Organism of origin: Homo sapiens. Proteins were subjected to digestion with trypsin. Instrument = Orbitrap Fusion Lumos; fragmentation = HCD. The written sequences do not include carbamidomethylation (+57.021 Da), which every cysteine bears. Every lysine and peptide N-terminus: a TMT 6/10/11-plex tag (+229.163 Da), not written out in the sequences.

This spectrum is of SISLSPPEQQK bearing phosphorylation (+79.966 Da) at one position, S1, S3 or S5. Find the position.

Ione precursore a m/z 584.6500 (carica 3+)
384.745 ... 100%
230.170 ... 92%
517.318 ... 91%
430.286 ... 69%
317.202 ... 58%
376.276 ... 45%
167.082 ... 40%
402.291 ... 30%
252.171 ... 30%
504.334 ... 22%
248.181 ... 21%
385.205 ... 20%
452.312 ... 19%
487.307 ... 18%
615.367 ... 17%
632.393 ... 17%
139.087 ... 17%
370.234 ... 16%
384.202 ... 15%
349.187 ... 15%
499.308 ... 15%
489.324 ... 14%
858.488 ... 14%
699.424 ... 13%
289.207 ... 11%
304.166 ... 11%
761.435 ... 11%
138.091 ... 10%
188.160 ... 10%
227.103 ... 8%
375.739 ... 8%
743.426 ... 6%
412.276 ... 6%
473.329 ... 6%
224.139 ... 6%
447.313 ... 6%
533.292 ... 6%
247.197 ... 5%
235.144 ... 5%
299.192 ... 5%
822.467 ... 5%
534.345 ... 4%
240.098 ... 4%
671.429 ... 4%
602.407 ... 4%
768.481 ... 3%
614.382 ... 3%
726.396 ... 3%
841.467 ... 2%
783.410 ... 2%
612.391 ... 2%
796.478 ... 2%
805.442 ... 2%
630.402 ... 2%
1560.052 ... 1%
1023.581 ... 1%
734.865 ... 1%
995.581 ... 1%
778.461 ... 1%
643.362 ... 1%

S5 is the site: SISLS[Phospho]PPEQQK. b(3) at 517.318 and b(4) at 630.402 can be explained by S5 but not by S3. The ion evidence from b(1) at 317.202, b(2) at 430.286 and b(3) at 517.318 matches a modified S5 and not a modification on S1.

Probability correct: 0.99
Fragment assignments:
- 376.276: y(1)
- 504.334: y(2)
- 632.393: y(3)
- 761.435: y(4)
- 858.488: y(5)
- 317.202: b(1)
- 430.286: b(2)
- 517.318: b(3)
- 630.402: b(4)
- 487.307: y(2)-NH3
- 614.382: y(3)-H2O
- 615.367: y(3)-NH3
- 743.426: y(4)-H2O
- 841.467: y(5)-NH3
- 412.276: b(2)-H2O
- 499.308: b(3)-H2O
- 612.391: b(4)-H2O
- 699.424: b(5)-H3PO4
- 796.478: b(6)-H3PO4
- 289.207: a(1)
- 402.291: a(2)
- 489.324: a(3)
- 602.407: a(4)
- 227.103: int PE
- 230.170: tag ion